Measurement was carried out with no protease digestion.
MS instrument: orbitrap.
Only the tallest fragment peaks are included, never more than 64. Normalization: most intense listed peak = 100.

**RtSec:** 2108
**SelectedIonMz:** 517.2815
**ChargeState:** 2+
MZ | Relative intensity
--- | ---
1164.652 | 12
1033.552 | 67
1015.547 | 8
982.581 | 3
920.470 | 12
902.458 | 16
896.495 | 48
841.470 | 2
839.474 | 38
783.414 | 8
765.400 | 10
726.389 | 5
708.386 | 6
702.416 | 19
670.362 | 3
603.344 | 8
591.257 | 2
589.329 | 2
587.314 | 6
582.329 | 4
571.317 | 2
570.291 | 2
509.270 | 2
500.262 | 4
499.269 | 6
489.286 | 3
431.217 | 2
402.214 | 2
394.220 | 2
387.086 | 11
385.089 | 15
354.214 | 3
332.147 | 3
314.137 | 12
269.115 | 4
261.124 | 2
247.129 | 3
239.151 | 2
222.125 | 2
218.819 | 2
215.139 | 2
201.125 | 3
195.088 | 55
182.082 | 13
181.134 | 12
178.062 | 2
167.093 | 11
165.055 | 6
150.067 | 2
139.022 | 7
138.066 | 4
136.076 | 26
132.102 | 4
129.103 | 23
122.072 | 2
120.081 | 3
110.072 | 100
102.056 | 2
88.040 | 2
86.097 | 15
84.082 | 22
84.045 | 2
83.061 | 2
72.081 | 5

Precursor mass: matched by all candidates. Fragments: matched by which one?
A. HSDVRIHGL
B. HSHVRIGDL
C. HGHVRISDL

Answer: C

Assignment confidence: 99%
Peaks accounted for:
72.081: immonium V
86.097: immonium L/I
88.040: immonium D
110.072: immonium H
132.102: y1
167.093: a2
195.088: b2
201.125: internal IS
247.129: y2
314.137: b3-H2O
332.147: b3
394.220: b7^2
431.217: b4
570.291: b5-NH3
587.314: b5
603.344: y5
702.416: y6
839.474: y7
896.495: y8
902.458: b8
1033.552: prec